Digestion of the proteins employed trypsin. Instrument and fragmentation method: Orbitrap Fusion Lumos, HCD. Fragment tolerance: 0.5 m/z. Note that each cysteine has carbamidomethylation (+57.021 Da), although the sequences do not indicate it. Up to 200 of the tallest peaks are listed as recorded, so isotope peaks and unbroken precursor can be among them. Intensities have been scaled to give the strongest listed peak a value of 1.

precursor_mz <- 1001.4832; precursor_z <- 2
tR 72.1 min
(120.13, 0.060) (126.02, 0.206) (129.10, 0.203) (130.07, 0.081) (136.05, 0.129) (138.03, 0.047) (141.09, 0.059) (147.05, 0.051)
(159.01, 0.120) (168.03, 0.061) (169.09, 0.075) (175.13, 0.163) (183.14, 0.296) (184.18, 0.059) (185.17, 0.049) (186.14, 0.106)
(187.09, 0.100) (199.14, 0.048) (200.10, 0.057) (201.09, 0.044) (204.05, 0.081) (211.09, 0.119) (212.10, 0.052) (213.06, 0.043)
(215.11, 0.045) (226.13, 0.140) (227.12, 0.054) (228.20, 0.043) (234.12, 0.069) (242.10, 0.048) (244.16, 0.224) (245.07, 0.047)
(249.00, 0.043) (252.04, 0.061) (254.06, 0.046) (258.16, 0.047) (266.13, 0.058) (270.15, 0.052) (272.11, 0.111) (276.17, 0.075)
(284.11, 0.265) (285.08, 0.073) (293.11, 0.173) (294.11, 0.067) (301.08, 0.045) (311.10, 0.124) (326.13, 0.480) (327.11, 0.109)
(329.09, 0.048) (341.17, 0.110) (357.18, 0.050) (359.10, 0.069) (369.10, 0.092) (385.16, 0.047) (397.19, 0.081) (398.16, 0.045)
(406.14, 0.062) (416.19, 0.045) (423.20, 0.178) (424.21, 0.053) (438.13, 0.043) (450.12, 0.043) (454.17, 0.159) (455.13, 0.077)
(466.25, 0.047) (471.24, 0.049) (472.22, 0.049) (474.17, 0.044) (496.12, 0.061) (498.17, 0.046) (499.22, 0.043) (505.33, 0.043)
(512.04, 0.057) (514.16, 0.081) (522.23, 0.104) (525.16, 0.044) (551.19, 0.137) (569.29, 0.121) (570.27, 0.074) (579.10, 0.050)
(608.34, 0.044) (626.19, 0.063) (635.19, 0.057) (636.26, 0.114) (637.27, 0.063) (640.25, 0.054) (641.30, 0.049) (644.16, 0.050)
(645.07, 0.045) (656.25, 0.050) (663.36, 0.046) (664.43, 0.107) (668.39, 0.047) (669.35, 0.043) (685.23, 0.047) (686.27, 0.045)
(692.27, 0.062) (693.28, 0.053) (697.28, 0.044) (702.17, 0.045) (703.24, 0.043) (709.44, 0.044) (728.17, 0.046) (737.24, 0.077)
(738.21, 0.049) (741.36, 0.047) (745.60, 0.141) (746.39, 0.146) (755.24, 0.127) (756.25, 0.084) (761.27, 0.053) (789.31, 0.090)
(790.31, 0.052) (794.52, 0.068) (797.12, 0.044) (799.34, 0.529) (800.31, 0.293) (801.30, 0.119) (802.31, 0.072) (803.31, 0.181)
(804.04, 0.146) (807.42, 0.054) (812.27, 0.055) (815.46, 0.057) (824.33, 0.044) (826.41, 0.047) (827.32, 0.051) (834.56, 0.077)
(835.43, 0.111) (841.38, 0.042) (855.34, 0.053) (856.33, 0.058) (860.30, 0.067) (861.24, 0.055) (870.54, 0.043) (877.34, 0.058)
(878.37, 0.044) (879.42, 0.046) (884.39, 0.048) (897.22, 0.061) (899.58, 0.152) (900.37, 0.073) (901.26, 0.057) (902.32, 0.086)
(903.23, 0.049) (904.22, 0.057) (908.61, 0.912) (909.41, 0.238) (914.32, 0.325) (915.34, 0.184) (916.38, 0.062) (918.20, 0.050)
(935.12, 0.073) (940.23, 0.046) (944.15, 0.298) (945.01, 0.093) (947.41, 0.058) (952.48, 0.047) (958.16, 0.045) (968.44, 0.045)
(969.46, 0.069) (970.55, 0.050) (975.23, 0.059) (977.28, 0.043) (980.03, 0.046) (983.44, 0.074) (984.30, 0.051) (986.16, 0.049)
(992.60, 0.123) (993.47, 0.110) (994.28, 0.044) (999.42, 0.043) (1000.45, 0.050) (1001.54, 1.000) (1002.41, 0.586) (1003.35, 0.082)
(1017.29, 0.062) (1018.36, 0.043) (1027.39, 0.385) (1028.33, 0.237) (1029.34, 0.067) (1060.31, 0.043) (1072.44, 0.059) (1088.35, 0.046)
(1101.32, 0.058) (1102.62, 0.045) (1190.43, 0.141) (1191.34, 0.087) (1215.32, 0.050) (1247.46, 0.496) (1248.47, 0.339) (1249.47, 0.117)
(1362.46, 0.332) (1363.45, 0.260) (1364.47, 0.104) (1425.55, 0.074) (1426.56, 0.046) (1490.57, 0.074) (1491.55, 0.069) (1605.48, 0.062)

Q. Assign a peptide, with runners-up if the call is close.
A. DAPIDKDGYLDYNVFTR - 0.99

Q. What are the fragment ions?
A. [(175.13, "y1"), (276.17, "y2"), (423.20, "y3"), (522.23, "y4"), (636.26, "y5"), (799.34, "y6"), (914.32, "y7"), (1027.39, "y8"), (514.16, "y8++"), (1190.43, "y9"), (1247.46, "y10"), (1362.46, "y11"), (1490.57, "y12"), (803.31, "y13++"), (908.61, "y15++"), (944.15, "y16++"), (284.11, "b3"), (397.19, "b4"), (512.04, "b5"), (640.25, "b6"), (755.24, "b7"), (812.27, "b8"), (975.23, "b9"), (1088.35, "b10"), (406.14, "y3-NH3"), (169.09, "b2-H2O"), (266.13, "b3-H2O"), (737.24, "b7-H2O"), (159.01, "a2"), (369.10, "a4"), (992.60, "precursor-H2O++"), (120.13, "imm F"), (136.05, "imm Y"), (424.21, "y3 isotope"), (637.27, "y5 isotope"), (800.31, "y6 isotope"), (915.34, "y7 isotope"), (1028.33, "y8 isotope"), (1191.34, "y9 isotope"), (1248.47, "y10 isotope"), (1363.45, "y11 isotope"), (1491.55, "y12 isotope")]

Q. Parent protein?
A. EF-hand domain-containing protein (A0A913XCD3), residues 144 to 160.

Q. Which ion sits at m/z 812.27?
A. m/z 812.27 is assigned as b8, that is, the first 8 residues (DAPIDKDG), charge 1+.

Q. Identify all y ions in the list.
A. y1, y2, y3, y4, y5, y6, y7, y8, y9, y10, y11, y12, y13, y15 and y16.